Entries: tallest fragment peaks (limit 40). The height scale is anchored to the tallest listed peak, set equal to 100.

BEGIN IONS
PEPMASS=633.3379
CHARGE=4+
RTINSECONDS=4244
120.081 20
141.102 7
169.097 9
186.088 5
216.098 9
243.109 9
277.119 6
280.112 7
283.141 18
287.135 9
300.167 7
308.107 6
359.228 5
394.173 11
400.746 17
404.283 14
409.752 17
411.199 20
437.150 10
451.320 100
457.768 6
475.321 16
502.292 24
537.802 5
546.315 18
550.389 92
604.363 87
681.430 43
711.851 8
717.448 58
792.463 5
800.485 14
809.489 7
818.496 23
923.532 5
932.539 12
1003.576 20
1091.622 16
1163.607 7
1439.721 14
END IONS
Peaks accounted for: 451.320 = y1 +K[+304.2071] | 550.389 = y2 +V | 681.430 = y3 +M | 809.489 = y4 +Q | 923.532 = y5 +N | 1091.622 = y7 +PA | 546.315 = y7++ | 404.283 = b1 +[+304.2071]-V | 475.321 = b2 +A | 604.363 = b3 +E | 717.448 = b4 +I | 818.496 = b5 +T | 932.539 = b6 +N | 1003.576 = b7 +A | 1163.607 = b8 +C[+57.0215] | 1439.721 = b10 +FE | 792.463 = y4-NH3 | 537.802 = y7-NH3++ | 800.485 = b5-H2O | 141.102 = internal PA-CO | 169.097 = internal PA | 186.088 = internal NA | 216.098 = internal TN | 243.109 = internal NQ | 277.119 = internal FE | 280.112 = internal C[+57.0215]F-CO | 283.141 = internal PAN | 287.135 = internal TNA | 308.107 = internal C[+57.0215]F | 411.199 = internal PANQ | 437.150 = internal C[+57.0215]FE | 120.081 = imm F
Top hit: [+304.2071]-VAEITNAC[+57.0215]FEPANQMVK[+304.2071]
ID confidence: firm, 99%
Mods: a TMTpro tag on the N-terminus, carbamidomethylation on C8 and a TMTpro tag on K17; Mass error: +0.3 ppm; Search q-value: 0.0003; Neutral mass: 2529.322 Da; Peptide ends: one end was not made by the enzyme

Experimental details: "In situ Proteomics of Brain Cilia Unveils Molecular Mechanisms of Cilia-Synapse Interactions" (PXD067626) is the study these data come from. The sample was taken from Mus musculus. The digestion used trypsin. The method of fragmentation was HCD.